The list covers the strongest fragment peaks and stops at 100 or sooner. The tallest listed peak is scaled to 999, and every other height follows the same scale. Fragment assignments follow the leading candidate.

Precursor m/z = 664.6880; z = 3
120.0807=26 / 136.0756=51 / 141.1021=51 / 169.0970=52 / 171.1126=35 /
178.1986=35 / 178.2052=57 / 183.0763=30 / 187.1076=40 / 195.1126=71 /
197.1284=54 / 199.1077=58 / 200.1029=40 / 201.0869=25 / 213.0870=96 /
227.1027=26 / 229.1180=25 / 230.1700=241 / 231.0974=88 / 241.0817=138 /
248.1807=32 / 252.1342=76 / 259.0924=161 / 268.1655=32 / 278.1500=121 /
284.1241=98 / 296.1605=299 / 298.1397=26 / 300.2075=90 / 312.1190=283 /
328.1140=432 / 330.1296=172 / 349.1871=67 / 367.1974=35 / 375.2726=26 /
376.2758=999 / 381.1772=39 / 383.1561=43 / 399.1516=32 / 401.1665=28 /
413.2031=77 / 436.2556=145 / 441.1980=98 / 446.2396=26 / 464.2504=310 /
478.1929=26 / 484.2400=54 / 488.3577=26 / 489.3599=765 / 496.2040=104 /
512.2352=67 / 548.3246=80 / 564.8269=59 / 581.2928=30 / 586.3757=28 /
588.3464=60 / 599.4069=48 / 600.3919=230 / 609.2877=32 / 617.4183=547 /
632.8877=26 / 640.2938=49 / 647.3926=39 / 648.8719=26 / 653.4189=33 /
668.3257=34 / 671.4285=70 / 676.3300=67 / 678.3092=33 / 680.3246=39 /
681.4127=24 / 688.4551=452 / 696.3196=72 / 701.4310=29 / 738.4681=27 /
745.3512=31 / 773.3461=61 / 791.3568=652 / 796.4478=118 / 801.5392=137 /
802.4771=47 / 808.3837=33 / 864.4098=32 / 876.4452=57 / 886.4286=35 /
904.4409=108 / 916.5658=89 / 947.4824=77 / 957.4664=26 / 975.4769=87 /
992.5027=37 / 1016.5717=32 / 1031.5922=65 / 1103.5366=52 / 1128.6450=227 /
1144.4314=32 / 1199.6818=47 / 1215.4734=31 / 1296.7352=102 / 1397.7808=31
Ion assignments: 376.2758 y1 +K[TMT6plex]; 489.3599 y2 +L; 617.4183 y3 +Q; 688.4551 y4 +A; 801.5392 y5 +L; 916.5658 y6 +D; 1031.5922 y7 +D; 1128.6450 y8 +P; 564.8269 y8++; 1199.6818 y9 +A; 1296.7352 y10 +P; 648.8719 y10++; 1397.7808 y11 +T; 796.4478 y13++ +PP; 259.0924 b2 +EE; 330.1296 b3 +A; 401.1665 b4 +A; 696.3196 b7 +PPT; 864.4098 b9 +PA; 599.4069 y3-H2O; 600.3919 y3-NH3; 671.4285 y4-NH3; 241.0817 b2-H2O; 312.1190 b3-H2O; 383.1561 b4-H2O; 678.3092 b7-H2O; 231.0974 a2; 668.3257 a7; 141.1021 int(AP-CO); 169.0970 int(AP); 171.1126 int(PT-CO); 183.0763 int(EA-H2O); 195.1126 int(PP); 199.1077 int(PT); 200.1029 int(AQ); 201.0869 int(EA); 213.0870 int(PD); 229.1180 int(DL); 278.1500 int(PPT-H2O); 284.1241 int(APD); 296.1605 int(PPT); 328.1140 int(PDD); 367.1974 int(APPT); 381.1772 int(PAPD); 399.1516 int(APDD); 441.1980 int(PDDL); 464.2504 int(PPTPA); 496.2040 int(PAPDD); 512.2352 int(PDDLA); 609.2877 int(PAPDDL); 640.2938 int(PDDLAQ); 230.1700 cleaved tag
Likeliest peptide: EEAAPPTPAPDDLAQLK[TMT6plex], confident, 99%
Backbone bonds with an ion: 14 of 16
Source protein: Protein LYRIC (Mtdh, Q80WJ7)
Position in protein: 90-106
Organism: Mus musculus
Precursor neutral mass: 1991.042 Da

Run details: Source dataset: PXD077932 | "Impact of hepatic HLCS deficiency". Source organism: Mus musculus. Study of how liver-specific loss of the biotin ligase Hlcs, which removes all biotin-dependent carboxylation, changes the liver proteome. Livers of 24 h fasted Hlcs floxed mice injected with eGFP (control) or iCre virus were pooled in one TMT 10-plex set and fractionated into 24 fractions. Experimental condition: run type: fraction series; material: liver; genotype: Hlcs floxed; time: 24 h fasted; tmt mix: eGFP-injected control and iCre-injected Hlcs liver knockout; fraction: 11. Protein digestion was performed with trypsin. Setup: Orbitrap Fusion Lumos, HCD.